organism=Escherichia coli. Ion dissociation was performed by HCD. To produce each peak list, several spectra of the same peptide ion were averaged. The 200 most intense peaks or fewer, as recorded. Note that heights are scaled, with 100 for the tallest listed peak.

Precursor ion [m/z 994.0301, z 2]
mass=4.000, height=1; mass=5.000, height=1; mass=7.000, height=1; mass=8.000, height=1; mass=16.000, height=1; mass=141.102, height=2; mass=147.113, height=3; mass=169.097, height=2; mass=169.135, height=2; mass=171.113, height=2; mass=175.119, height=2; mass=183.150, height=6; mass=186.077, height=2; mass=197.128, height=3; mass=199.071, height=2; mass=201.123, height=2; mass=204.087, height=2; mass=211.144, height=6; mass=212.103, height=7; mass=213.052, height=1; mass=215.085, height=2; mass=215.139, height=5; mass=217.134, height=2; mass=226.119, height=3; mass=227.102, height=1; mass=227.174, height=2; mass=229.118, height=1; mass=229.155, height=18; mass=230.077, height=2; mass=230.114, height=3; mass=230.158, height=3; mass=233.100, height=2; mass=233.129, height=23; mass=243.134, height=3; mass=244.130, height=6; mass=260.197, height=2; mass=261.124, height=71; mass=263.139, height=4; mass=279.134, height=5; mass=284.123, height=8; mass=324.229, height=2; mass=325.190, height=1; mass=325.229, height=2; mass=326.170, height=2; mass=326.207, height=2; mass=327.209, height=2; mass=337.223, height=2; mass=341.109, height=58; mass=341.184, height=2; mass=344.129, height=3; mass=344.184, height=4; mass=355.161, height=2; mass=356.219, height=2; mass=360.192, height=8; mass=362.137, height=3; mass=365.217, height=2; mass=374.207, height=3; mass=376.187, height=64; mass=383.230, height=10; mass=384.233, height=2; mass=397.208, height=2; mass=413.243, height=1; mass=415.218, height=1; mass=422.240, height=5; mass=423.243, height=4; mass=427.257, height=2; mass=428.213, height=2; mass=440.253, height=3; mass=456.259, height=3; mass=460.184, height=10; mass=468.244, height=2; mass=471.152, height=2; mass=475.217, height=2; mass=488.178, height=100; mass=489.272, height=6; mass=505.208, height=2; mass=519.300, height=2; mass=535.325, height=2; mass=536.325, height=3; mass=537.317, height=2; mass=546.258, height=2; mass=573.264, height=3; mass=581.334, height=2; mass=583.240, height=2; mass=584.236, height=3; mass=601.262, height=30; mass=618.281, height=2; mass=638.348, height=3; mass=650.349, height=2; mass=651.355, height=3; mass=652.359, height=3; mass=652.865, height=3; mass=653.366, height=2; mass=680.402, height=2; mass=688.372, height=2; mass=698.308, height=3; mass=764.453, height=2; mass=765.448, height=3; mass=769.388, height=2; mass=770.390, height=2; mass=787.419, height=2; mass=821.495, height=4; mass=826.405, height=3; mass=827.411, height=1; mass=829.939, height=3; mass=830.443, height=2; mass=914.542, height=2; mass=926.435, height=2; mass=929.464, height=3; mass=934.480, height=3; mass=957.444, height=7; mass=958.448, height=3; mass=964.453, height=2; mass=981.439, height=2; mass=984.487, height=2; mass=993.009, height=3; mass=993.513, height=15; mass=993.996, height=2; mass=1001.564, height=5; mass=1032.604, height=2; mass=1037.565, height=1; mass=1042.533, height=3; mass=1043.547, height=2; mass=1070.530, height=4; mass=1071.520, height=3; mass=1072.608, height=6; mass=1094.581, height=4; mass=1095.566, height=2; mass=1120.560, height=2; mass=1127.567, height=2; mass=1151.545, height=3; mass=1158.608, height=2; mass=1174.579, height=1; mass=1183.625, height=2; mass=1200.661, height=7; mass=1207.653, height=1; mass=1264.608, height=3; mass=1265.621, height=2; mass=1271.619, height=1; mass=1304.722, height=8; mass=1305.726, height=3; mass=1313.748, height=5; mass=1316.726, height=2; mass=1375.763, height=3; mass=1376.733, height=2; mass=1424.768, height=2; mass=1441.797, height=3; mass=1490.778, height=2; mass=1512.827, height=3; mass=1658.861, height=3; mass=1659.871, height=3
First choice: MTELAQLQASAEQAAALLK
Reliability: very likely, 90%
Could also be: none in contention
Share of listed intensity explained: 8%
Source protein: HTH-type transcriptional regulator YgaV (ygaV, P77295)
Organism: Escherichia coli
Peaks accounted for: 147.113 -> y1; 260.197 -> y2; 914.542 -> y9; 1001.564 -> y10; 1072.608 -> y11; 1200.661 -> y12; 1313.748 -> y13; 1441.797 -> y14; 1512.827 -> y15; 233.100 -> b2; 362.137 -> b3; 475.217 -> b4; 546.258 -> b5; 787.419 -> b7; 1183.625 -> y12-NH3; 1424.768 -> y14-NH3; 215.085 -> b2-H2O; 344.129 -> b3-H2O; 769.388 -> b7-H2O; 1127.567 -> b11-NH3; 770.390 -> b7-H2O M+1